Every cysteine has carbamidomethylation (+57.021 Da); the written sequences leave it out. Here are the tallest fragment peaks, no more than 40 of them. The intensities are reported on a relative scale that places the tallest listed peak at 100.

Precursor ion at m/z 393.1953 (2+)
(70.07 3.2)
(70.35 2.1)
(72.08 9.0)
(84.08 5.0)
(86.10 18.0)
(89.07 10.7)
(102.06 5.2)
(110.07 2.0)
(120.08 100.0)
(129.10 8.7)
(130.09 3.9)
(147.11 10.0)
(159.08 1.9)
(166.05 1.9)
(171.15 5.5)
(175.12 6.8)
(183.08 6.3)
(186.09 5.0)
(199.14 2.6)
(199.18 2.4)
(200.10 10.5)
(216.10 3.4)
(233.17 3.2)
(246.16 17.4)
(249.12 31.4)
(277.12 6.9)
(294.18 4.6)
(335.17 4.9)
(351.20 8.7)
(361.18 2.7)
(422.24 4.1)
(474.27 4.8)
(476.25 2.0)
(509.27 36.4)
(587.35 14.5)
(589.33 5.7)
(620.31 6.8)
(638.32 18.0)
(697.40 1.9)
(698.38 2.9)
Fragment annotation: y1 +K at 147.11 | y2 +F at 294.18 | y3 +G at 351.20 | y4 +A at 422.24 | y5 +S at 509.27 | y6 +E at 638.32 | b2 +FE at 277.12 | y1-H2O at 129.10 | y1-NH3 at 130.09 | y6-H2O at 620.31 | a2 at 249.12 | int(SA) at 159.08 | int(SAG) at 216.10 | immonium K-NH3 at 84.08 | immonium E at 102.06 | immonium F at 120.08
Interpretation: FESAGFK
Probability correct: 99%
Modified residues: none; Elemental formula: C37H52N8O11; Theoretical neutral mass: 784.3756 Da; Precursor mass error: +0.6 ppm; Explained intensity: 64%; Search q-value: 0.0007; Protein's organism: Enterobacter cloacae; Observed mass: 784.376 Da; Stretches of unproven order: none

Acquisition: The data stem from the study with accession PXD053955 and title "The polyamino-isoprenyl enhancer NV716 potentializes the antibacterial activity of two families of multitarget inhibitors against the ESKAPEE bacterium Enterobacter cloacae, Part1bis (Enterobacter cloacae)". The sample derives from Enterobacter cloacae. Cells treated overnight with probe plus NV716 were bead-lysed, clicked to desthiobiotin-PEG3-azide and enriched on streptavidin. Proteins ran briefly into a NuPAGE gel and were trypsin digested. LC-MS/MS ran on a Q Exactive Plus with HCD, label-free quantification. Experimental condition: strain: ATCC 23355; material: cell lysate; extract: streptavidin enrichment of click-labelled proteins. Digestion: trypsin. Run on Q Exactive Plus. The peak lists were processed by MaxQuant, which moves fragments of known charge to their 1+ m/z.